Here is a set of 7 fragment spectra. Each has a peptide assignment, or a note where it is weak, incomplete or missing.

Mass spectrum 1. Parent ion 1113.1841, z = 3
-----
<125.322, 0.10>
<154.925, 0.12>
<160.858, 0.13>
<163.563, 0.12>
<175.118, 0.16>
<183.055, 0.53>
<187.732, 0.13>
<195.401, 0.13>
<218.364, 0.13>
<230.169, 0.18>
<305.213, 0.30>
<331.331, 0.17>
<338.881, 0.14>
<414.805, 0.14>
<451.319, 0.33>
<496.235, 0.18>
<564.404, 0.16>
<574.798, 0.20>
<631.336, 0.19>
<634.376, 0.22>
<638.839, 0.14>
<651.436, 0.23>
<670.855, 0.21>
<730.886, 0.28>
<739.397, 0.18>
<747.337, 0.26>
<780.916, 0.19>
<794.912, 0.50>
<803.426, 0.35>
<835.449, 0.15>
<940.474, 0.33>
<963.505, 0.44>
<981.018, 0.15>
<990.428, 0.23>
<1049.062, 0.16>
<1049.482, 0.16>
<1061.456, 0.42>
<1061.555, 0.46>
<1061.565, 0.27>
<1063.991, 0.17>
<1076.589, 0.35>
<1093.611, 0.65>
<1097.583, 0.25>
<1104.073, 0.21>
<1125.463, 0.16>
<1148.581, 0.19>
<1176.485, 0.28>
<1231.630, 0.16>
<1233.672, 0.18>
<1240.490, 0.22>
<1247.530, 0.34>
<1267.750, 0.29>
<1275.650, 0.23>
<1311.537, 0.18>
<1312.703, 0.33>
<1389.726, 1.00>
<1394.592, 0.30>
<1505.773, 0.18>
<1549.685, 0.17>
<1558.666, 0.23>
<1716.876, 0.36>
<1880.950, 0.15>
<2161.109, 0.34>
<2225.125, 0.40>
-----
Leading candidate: [TMTpro]-RQDLEDSLQAQQYFADANEAESW[Oxidation]M[Oxidation]R
ID confidence: likely
Runners-up: none close
Peak identities: 175.118 [y(1)]; 305.213 [whole tag]; 574.798 [b(7)²⁺]; 631.336 [b(8)²⁺]; 730.886 [b(10)²⁺]; 747.337 [y(6)-CH4SO]; 794.912 [b(11)²⁺]; 940.474 [b(13)²⁺]; 990.428 [y(8)-CH4SO]; 1061.456 [y(9)-CH4SO]; 1061.555 [b(6)]; 1125.463 [y(9)]; 1148.581 [b(7)]; 1176.485 [y(10)-CH4SO]; 1240.490 [y(10)]; 1247.530 [y(11)-CH4SO]; 1311.537 [y(11)]; 1389.726 [b(9)]; 1394.592 [y(12)-CH4SO]; 1716.876 [b(12)]

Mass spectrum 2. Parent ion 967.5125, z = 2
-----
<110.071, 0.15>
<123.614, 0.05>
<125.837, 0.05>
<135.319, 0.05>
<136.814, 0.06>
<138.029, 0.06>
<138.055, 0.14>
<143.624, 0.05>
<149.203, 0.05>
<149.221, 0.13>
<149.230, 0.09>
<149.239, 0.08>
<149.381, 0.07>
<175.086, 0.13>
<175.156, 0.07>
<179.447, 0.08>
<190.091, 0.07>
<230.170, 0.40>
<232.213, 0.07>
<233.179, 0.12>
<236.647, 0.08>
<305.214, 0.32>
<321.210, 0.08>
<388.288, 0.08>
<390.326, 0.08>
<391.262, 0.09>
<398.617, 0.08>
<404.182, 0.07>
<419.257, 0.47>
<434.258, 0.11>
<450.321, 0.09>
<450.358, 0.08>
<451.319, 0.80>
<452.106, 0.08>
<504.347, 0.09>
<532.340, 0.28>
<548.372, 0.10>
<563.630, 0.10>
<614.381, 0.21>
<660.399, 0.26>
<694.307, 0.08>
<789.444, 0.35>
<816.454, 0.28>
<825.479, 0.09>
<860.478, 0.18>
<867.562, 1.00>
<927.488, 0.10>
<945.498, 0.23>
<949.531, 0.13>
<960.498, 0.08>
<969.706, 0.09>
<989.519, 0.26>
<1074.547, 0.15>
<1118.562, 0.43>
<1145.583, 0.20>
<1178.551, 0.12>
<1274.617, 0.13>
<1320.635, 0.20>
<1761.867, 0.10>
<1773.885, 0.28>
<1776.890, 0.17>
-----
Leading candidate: [TMTpro]-NLQEAEEW[Oxidation]YK[TMTpro]
ID confidence: very likely
Runners-up: none close
Monoisotopic mass: 1933.0078 Da
Peak identities: 305.214 [whole tag]; 391.262 [a(1)]; 419.257 [b(1)]; 451.319 [y(1)]; 504.347 [a(2)]; 532.340 [b(2)]; 614.381 [y(2)]; 660.399 [b(3)]; 789.444 [b(4)]; 816.454 [y(3)]; 860.478 [b(5)]; 927.488 [y(4)-H2O]; 945.498 [y(4)]; 989.519 [b(6)]; 1074.547 [y(5)]; 1118.562 [b(7)]; 1145.583 [y(6)]; 1274.617 [y(7)]; 1320.635 [b(8)]

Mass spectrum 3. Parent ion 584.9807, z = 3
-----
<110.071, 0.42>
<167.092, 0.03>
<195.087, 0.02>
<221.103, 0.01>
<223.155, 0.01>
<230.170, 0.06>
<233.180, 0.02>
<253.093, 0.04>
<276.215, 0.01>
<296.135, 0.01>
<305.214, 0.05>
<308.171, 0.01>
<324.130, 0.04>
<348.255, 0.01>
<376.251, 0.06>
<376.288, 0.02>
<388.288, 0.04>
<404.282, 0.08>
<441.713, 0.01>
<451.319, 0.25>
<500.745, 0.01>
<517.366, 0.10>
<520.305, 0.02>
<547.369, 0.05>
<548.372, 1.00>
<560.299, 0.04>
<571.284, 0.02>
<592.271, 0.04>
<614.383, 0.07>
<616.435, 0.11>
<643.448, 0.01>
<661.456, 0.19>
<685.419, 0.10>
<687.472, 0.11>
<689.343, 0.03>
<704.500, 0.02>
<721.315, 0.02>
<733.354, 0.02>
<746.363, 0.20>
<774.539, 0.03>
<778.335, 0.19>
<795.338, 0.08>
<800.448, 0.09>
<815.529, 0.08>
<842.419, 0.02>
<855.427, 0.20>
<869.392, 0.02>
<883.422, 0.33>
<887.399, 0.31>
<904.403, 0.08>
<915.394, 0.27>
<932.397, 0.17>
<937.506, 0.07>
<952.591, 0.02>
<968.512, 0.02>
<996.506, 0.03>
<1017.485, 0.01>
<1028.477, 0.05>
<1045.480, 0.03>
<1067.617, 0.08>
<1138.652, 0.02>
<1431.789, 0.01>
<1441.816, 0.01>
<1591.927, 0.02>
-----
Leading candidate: [+304.2071]-AC[+45.9877]DEGH[+15.9949]IIPK[+304.2071]
ID confidence: long shot
Runners-up: none close
Peak identities: 110.071 [imm. H]; 305.214 [whole tag]; 348.255 [a(1)]; 376.251 [b(1)]; 451.319 [y(1)]; 548.372 [y(2)]; 643.448 [y(3)-H2O]; 661.456 [y(3)]; 689.343 [y(9)²⁺]; 774.539 [y(4)]

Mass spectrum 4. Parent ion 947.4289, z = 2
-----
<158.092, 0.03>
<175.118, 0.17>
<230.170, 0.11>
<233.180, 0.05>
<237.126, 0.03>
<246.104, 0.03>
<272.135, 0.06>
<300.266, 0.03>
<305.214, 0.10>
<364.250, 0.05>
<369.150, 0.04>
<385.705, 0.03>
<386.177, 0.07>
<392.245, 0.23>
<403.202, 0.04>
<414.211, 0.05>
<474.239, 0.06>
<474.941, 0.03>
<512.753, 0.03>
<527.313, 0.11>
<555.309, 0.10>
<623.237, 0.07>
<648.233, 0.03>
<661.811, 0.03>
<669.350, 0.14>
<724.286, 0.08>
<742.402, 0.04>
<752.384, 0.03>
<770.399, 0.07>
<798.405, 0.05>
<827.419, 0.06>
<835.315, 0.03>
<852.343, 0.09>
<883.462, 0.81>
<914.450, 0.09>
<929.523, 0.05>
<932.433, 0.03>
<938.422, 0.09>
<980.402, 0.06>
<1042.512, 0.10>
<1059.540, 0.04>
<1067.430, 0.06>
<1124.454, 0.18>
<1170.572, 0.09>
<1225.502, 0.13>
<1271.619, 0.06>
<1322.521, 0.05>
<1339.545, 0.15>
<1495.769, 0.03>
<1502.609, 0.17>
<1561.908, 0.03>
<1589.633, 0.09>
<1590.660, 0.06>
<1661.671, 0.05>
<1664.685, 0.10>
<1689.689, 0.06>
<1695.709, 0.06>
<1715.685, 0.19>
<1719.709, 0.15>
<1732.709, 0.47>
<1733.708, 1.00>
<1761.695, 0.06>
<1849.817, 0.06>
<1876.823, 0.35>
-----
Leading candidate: [+304.2071]-SYNTGSQQTC[+45.9877]ANNR
ID confidence: very likely
Runners-up: none close
Peak identities: 158.092 [y(1)-NH3]; 175.118 [y(1)]; 272.135 [y(2)-NH3]; 305.214 [whole tag]; 364.250 [a(1)]; 386.177 [y(3)-NH3]; 392.245 [b(1)]; 403.202 [y(3)]; 474.239 [y(4)]; 527.313 [a(2)]; 555.309 [b(2)]; 623.237 [y(5)]; 669.350 [b(3)]; 724.286 [y(6)]; 742.402 [a(4)]; 752.384 [b(4)-H2O]; 770.399 [b(4)]; 827.419 [b(5)]; 835.315 [y(7)-NH3]; 852.343 [y(7)]; 914.450 [b(6)]; 938.422 [parent-H2O²⁺]; 980.402 [y(8)]; 1042.512 [b(7)]; 1067.430 [y(9)]; 1124.454 [y(10)]; 1170.572 [b(8)]; 1225.502 [y(11)]; 1271.619 [b(9)]; 1322.521 [y(12)-NH3]; 1339.545 [y(12)]; 1502.609 [y(13)]

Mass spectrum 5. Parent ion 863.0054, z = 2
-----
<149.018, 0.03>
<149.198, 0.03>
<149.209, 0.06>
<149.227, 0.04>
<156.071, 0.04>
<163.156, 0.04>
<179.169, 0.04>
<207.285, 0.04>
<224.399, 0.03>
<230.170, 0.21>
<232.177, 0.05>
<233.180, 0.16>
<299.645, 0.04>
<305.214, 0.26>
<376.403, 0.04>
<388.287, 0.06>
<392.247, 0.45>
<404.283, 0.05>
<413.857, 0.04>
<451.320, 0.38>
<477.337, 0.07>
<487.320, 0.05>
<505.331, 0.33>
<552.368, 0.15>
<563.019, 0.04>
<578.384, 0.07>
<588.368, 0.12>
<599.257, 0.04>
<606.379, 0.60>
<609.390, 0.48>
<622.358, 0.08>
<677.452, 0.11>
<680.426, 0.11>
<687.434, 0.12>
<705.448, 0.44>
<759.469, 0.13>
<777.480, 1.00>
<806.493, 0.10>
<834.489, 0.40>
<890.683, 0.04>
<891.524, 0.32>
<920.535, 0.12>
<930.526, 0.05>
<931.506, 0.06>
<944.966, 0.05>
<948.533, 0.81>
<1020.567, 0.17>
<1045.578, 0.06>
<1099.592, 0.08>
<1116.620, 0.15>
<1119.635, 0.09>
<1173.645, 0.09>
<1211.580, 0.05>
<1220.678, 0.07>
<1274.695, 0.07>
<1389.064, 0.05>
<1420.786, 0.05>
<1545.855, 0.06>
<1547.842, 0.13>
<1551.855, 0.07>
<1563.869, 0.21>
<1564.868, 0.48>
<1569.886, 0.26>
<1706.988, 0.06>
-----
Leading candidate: [TMTpro]-SLTVENPAGTK[TMTpro]
ID confidence: near certain
Runners-up: none close
Monoisotopic mass: 1723.9965 Da | Specificity: one end was not made by the enzyme
Peak identities: 305.214 [whole tag]; 392.247 [b(1)]; 451.320 [y(1)]; 477.337 [a(2)]; 487.320 [b(2)-H2O]; 505.331 [b(2)]; 552.368 [y(2)]; 578.384 [a(3)]; 588.368 [b(3)-H2O]; 606.379 [b(3)]; 609.390 [y(3)]; 677.452 [a(4)]; 680.426 [y(4)]; 687.434 [b(4)-H2O]; 705.448 [b(4)]; 759.469 [y(5)-H2O]; 777.480 [y(5)]; 806.493 [a(5)]; 834.489 [b(5)]; 891.524 [y(6)]; 920.535 [a(6)]; 930.526 [b(6)-H2O]; 931.506 [b(6)-NH3]; 948.533 [b(6)]; 1020.567 [y(7)]; 1045.578 [b(7)]; 1099.592 [b(8)-NH3]; 1116.620 [b(8)]; 1119.635 [y(8)]; 1173.645 [b(9)]; 1220.678 [y(9)]; 1274.695 [b(10)]

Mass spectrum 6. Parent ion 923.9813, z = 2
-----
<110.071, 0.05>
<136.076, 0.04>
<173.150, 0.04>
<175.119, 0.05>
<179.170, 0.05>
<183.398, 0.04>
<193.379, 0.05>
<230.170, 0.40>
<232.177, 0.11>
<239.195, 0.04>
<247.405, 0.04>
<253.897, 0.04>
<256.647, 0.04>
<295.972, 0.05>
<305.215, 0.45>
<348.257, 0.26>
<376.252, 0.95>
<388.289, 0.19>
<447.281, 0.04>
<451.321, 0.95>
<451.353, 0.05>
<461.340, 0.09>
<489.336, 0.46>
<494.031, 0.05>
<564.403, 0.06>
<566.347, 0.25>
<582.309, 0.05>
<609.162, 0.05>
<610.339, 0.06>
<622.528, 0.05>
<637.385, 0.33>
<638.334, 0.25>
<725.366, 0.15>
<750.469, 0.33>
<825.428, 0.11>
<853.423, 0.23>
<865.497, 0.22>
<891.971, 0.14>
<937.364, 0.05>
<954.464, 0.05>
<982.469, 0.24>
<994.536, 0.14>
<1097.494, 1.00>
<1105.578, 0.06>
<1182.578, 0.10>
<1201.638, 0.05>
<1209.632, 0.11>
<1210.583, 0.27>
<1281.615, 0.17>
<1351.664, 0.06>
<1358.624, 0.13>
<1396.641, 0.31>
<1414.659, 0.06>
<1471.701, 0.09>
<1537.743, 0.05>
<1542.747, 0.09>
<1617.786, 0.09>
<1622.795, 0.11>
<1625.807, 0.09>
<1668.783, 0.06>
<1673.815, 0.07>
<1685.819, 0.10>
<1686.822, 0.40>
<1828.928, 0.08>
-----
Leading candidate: [+304.2071]-ALC[+45.9877]SQEDIADK[+304.2071]
ID confidence: very likely
Runners-up: none close
Peak identities: 305.215 [whole tag]; 348.257 [a(1)]; 376.252 [b(1)]; 451.321 [y(1)]; 461.340 [a(2)]; 489.336 [b(2)]; 566.347 [y(2)]; 610.339 [a(3)]; 637.385 [y(3)]; 638.334 [b(3)]; 725.366 [b(4)]; 750.469 [y(4)]; 825.428 [a(5)]; 853.423 [b(5)]; 865.497 [y(5)]; 982.469 [b(6)]; 994.536 [y(6)]; 1097.494 [b(7)]; 1105.578 [y(7)-NH3]; 1182.578 [a(8)]; 1209.632 [y(8)]; 1210.583 [b(8)]; 1281.615 [b(9)]; 1358.624 [y(9)]; 1396.641 [b(10)]; 1471.701 [y(10)]

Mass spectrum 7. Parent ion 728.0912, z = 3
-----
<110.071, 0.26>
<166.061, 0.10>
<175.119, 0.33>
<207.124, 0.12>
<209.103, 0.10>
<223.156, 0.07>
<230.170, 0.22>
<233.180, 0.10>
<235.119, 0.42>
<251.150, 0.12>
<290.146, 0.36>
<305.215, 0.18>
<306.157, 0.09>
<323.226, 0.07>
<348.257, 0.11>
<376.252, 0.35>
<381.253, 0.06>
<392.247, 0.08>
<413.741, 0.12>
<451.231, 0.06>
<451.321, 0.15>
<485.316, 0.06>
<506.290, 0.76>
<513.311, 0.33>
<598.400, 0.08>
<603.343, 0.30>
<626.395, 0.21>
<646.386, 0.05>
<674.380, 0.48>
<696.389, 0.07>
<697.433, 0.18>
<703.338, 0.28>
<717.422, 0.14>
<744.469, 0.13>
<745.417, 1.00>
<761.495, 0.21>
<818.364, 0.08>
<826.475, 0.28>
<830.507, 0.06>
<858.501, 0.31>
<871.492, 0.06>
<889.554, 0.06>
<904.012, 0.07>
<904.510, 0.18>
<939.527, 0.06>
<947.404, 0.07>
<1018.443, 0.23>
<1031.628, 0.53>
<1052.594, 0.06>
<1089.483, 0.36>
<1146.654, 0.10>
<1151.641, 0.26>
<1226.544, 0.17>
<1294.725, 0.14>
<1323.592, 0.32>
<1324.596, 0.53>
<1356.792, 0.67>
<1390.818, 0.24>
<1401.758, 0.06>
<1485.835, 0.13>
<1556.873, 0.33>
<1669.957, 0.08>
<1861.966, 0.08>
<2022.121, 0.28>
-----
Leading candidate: [TMTpro]-AHLAEPLDAAQPGK[TMTpro]R
ID confidence: near certain
Runners-up: none close
Monoisotopic mass: 2181.2515 Da | Specificity: one end was not made by the enzyme
Peak identities: 110.071 [imm. H]; 175.119 [y(1)]; 305.215 [whole tag]; 348.257 [a(1)]; 376.252 [b(1)]; 381.253 [y(4)²⁺]; 413.741 [b(5)²⁺]; 451.231 [internal HLAE]; 485.316 [a(2)]; 513.311 [b(2)]; 598.400 [a(3)]; 626.395 [b(3)]; 697.433 [b(4)]; 744.469 [y(4)-NH3]; 761.495 [y(4)]; 826.475 [b(5)]; 889.554 [y(5)]; 904.012 [y(14)²⁺]; 1031.628 [y(7)]; 1146.654 [y(8)]; 1151.641 [b(8)]; 1356.792 [y(10)]; 1485.835 [y(11)]; 1556.873 [y(12)]; 1669.957 [y(13)]

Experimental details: The biological source of the sample is Mus musculus. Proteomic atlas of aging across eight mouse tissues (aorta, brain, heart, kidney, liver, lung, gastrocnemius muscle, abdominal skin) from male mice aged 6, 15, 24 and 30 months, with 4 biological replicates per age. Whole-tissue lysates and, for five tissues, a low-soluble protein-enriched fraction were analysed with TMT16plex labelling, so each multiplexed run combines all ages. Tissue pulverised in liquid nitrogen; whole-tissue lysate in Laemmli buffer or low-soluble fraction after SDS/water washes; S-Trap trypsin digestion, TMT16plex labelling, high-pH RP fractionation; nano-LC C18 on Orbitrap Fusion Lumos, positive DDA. Cleavage enzyme: trypsin. Note that the instrument was Orbitrap Fusion Lumos.